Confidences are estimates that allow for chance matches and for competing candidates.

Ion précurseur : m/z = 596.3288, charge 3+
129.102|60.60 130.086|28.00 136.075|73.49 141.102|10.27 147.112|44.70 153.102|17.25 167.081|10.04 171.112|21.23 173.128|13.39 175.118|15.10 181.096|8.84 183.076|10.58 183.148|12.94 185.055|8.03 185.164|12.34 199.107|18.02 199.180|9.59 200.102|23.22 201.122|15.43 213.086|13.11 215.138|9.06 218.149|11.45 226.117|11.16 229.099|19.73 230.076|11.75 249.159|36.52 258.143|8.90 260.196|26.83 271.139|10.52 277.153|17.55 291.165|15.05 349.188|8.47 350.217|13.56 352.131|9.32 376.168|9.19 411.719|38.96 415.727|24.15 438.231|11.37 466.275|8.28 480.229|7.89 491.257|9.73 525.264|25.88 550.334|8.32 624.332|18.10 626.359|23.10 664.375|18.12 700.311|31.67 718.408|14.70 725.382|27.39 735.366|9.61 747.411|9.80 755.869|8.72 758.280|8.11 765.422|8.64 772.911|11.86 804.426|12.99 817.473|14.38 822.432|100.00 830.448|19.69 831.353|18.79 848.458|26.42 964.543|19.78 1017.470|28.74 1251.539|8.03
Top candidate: IVHSLNTTVPTVSFSGK 99%
PTMs: none
Elemental formula: C80H131N21O25
Calculated monoisotopic mass: 1785.9625 Da
Intensity explained: 39%
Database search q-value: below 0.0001
Peak annotations: 822.43 y8 | 129.10 y1-H2O | 147.11 y1 | 411.72 y8++ | 130.09 y1-NH3 | 725.38 y7 | 848.46 b8-H2O | 525.26 y5 | 664.38 b6 | 624.33 y6 | 291.17 y3 | 350.22 b3 | 804.43 y8-H2O | 185.16 a2 | 438.23 y4 | 747.41 b7-H2O | 765.42 b7 | 550.33 b5

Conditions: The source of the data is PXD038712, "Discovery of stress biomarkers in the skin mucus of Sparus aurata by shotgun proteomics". The sample derives from Sparus aurata. Conditions of this sample: material: skin mucus; treatment: hypoxia. The proteins underwent trypsin digestion. The measurements were made on Q Exactive.